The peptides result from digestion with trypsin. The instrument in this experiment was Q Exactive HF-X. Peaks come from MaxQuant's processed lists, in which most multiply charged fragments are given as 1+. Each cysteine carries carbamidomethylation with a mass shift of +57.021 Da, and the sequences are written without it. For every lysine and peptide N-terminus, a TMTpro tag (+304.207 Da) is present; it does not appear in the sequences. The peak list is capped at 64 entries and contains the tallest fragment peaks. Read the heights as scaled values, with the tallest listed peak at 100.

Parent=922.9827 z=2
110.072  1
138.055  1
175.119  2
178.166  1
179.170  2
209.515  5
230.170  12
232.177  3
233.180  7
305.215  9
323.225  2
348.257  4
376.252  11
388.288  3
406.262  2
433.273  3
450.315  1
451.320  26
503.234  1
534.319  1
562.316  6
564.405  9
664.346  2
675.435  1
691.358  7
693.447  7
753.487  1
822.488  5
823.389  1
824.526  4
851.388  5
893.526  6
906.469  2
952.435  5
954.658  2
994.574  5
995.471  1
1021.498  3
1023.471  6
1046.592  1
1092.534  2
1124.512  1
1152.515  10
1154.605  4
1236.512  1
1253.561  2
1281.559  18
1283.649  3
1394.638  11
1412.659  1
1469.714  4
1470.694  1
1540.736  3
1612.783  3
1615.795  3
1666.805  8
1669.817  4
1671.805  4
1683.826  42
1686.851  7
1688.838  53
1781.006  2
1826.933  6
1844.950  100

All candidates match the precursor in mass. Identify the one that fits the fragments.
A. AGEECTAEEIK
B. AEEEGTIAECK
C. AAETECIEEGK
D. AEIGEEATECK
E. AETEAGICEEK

A. How many b and y ions does each candidate match? 19 for A, 4 for B, 4 for C, 4 for D and 4 for E.

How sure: secure, 99%
Matched peaks:
ion	m/z
cleaved tag	305.215
a1	348.257
b1	376.252
b2	433.273
y1	451.320
a3	534.319
b3	562.316
y2	564.405
y3-H2O	675.435
b4	691.358
y3	693.447
y4	822.488
a5	823.389
b5	851.388
y5	893.526
b6	952.435
y6	994.574
b7	1023.471
b8	1152.515
y7	1154.605
a9	1253.561
b9	1281.559
y8	1283.649
b10	1394.638
y10	1469.714
p	1844.950